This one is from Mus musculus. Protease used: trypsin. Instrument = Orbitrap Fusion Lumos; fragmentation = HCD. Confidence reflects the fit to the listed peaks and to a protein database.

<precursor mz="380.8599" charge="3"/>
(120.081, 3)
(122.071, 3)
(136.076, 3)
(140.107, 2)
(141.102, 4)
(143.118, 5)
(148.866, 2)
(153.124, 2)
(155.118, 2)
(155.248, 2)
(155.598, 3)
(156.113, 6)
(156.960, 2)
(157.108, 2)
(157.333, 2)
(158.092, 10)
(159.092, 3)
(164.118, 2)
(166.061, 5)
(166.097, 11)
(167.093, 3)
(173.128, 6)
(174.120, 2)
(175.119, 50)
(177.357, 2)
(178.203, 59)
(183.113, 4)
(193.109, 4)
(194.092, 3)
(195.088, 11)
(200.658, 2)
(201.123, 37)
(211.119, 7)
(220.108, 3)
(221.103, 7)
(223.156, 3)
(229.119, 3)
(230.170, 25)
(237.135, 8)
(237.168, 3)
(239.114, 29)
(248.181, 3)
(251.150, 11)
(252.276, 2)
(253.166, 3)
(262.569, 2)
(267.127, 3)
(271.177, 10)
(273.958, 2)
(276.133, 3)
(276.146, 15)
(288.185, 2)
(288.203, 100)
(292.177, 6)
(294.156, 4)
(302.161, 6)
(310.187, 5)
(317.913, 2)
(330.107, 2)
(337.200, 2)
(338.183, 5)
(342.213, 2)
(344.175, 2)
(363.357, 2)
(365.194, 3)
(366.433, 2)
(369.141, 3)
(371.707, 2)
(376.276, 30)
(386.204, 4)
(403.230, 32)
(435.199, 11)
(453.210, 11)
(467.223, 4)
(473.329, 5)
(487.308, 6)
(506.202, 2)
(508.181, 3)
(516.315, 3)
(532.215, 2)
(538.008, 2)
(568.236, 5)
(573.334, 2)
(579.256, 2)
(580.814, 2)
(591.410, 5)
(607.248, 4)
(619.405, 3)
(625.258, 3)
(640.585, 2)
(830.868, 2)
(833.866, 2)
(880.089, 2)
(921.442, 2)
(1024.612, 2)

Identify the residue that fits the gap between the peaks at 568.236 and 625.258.
The gap amounts to 57.022; the matching residue is glycine (G) at residue mass 57.021.

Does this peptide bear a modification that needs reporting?
Nope.

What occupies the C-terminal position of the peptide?
R (arginine).

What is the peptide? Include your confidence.
HTVDDGLDIR - 0.99

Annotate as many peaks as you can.
- y1-H2O+, 157.11
- y1-NH3+, 158.09
- TV-CO internal, 173.13
- y1+, 175.12
- TV-H2O internal, 183.11
- TV internal, 201.12
- a2+, 211.12
- b2-H2O+, 221.10
- LD internal, 229.12
- b2+, 239.11
- y2-NH3+, 271.18
- y2+, 288.20
- a3+, 310.19
- b3+, 338.18
- y3-NH3+, 386.20
- y3+, 403.23
- b4-H2O+, 435.20
- b4+, 453.21
- y4+, 516.32
- b5+, 568.24
- y5+, 573.33
- b6-H2O+, 607.25
- b6+, 625.26

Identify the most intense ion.
m/z 288.203 is y2+: the last 2 residues (IR), charge 1+.